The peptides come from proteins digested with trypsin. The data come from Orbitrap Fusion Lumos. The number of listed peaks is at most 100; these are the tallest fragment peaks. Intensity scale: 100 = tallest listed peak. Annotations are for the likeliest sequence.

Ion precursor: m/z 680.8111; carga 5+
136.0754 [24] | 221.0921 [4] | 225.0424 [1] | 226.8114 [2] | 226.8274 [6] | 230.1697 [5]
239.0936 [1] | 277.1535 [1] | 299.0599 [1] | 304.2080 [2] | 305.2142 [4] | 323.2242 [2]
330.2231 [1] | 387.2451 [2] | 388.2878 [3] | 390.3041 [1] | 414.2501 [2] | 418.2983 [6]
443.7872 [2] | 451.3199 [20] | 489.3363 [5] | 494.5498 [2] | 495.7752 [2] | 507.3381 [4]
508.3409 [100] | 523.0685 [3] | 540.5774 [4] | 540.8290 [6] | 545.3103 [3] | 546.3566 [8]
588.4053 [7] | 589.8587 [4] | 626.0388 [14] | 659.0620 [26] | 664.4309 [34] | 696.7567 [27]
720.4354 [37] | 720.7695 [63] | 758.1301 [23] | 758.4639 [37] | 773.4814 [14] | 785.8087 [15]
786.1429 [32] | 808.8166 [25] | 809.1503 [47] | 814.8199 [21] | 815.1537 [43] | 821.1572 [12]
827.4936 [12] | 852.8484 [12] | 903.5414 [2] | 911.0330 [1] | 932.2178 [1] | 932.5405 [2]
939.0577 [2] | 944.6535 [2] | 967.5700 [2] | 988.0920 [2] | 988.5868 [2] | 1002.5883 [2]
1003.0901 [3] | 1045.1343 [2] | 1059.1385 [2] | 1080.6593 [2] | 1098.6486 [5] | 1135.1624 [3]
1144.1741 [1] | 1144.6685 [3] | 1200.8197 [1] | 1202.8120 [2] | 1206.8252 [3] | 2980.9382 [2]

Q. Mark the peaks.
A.
136.0754,imm(Y)
221.0921,int. YG
277.1535,int. IY
304.2080,y(3)^2+
305.2142,whole tag
390.3041,a(1)
414.2501,y(5)^2+
418.2983,b(1)
451.3199,y(1)
489.3363,b(2)
508.3409,y(2)
546.3566,b(3)
626.0388,b(12)^3+
659.0620,b(13)^3+
664.4309,y(4)
696.7567,b(14)^3+
720.4354,b(15)^3+
720.7695,b(15)^3+ isotope
758.1301,b(16)^3+
758.4639,b(16)^3+ isotope
773.4814,b(5)
827.4936,y(5)
988.0920,b(13)^2+
988.5868,b(13)^2+ isotope
1098.6486,b(8)

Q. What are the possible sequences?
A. [+304.2071]-IAGINIPDHK[+304.2071]HAVIALTSIYGVGK[+304.2071], probability 99%